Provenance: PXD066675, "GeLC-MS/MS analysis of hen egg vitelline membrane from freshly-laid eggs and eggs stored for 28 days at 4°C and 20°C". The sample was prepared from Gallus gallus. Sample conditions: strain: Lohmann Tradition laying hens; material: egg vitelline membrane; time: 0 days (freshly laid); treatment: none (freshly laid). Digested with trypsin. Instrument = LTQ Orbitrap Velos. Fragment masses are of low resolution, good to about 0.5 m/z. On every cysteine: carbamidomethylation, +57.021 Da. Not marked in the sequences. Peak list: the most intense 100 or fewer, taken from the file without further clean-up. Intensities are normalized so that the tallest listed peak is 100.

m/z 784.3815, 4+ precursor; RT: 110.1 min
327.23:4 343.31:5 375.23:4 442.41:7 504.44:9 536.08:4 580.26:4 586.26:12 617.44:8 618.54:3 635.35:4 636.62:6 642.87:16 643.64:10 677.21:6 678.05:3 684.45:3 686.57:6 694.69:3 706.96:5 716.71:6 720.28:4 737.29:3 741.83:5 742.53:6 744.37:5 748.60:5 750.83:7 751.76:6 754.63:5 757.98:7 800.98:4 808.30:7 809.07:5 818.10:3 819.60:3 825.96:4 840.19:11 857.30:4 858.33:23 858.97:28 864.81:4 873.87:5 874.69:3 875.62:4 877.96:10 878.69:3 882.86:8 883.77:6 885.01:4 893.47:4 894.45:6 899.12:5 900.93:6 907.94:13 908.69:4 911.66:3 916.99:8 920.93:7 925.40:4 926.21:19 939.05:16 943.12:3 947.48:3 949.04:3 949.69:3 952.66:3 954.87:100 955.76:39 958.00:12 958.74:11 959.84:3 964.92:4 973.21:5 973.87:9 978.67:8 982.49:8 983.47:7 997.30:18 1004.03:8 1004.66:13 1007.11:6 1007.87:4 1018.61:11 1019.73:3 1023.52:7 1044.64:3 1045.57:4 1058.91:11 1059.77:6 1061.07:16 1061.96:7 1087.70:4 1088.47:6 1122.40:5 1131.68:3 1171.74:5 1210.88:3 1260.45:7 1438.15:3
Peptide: ISQAVHGAFMELSEDGIEMAGSTGVIEDIK (0.99)
Mass error: +0.7 ppm
Bonds covered: 11 of 29
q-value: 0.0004
Ion assignments: 926.21 [y18^2]; 642.87 [b12^2]; 586.26 [b11^2]; 958.00 [b18^2]; 1058.91 [b20^2]; 1018.61 [y10]; 504.44 [y4]; 982.49 [y19^2]; 882.86 [y17^2]; 617.44 [y5]; 916.99 [y18-H2O^2]; 1171.74 [b11]; 375.23 [y3]; 1087.70 [b21^2]; 1019.73 [y10 iso1]; 618.54 [y5 iso1]; 911.66 [b9]; 818.10 [y16^2]